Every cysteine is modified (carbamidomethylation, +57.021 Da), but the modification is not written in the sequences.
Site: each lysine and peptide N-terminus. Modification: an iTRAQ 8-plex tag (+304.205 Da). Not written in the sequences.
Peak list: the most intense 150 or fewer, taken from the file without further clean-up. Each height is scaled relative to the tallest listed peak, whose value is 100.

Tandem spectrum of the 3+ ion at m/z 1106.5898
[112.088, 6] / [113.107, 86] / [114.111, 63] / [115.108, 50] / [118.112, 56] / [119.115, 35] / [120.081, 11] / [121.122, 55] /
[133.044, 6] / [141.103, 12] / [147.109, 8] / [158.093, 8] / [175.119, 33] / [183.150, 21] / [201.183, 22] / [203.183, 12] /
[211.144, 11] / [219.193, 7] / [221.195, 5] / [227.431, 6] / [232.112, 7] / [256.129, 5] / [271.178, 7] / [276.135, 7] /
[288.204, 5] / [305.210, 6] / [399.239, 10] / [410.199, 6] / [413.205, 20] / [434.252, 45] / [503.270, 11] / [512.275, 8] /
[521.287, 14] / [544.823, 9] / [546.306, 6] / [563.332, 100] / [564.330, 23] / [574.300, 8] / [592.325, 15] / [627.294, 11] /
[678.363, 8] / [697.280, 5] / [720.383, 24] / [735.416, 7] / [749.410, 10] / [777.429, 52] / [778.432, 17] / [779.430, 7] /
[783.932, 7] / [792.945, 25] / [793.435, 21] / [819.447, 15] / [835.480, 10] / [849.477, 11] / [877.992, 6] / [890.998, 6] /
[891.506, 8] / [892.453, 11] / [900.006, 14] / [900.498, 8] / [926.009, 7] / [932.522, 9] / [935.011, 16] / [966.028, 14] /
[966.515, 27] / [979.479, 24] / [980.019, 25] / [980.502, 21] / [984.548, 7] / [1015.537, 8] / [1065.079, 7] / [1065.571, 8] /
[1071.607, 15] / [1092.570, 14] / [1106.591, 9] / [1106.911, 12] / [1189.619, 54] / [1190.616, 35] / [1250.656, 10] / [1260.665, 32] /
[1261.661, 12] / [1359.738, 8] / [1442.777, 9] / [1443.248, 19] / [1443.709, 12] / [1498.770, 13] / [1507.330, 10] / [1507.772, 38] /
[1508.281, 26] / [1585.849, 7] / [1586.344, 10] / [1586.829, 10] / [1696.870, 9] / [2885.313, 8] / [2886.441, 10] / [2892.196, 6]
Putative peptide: ESAQVLRPGSPASLTCVAPLSDVDFQLR
Assignment confidence: high
Next best: none close
Modified residues: only the fixed ones
Chemical formula: C137[13C]7H237N40[15N]O46S
Theoretical neutral mass: 3316.7392 Da
Error: +2.5 ppm
Explained intensity: 72%
Cleavages seen: 22 of 27
Residues the ladder does not order: P8-A12, F25-Q26
Marked peaks:
  563.332 y4
  113.107 reporter ion
  114.111 reporter ion
  118.112 reporter ion
  121.122 reporter ion
  1189.619 y10
  777.429 y6
  115.108 reporter ion
  434.252 b1
  1190.616 y10 isotope
  119.115 reporter ion
  175.119 y1
  1260.665 y11
  980.019 b16++
  792.945 b13++
  979.479 y8
  720.383 b4
  564.330 y4 isotope
  183.150 int. PL-CO
  413.205 int. PLSD
  1443.248 b25-NH3++
  778.432 y6 isotope
  819.447 b5
  592.325 b3
  1071.607 b7-NH3
  1092.570 y9
  521.287 b2
  900.006 b15++
  1261.661 y11 isotope
  849.477 b14++
  892.453 y7
  503.270 b2-H2O
  211.144 int. PL
  749.410 b12++
  399.239 y3-NH3
  1106.591 p+++
  544.823 b7++
  932.522 b6
  1442.777 y27++
  891.506 b15-NH3++
  512.275 int. PLSDV
  678.363 y5
  158.093 y1-NH3
  1359.738 y12
  779.430 y6 2nd isotope
  1065.079 b18++
  271.178 y2-NH3
  276.135 int. FQ
  783.932 b13-H2O++
  890.998 b15-H2O++
  546.306 y4-NH3
  112.088 imm(R-NH3)
  133.044 imm(C(cam))
  256.129 int. SPA
  288.204 y2

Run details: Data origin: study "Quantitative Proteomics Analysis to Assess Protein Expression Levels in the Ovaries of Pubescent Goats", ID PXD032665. Biological source: Capra hircus. Conditions of this sample: strain: Anhui white goat; material: ovary; itraq mix: prepubertal and pubertal ovaries. Proteins were subjected to digestion with trypsin. Mass spectrometer used: Q Exactive HF.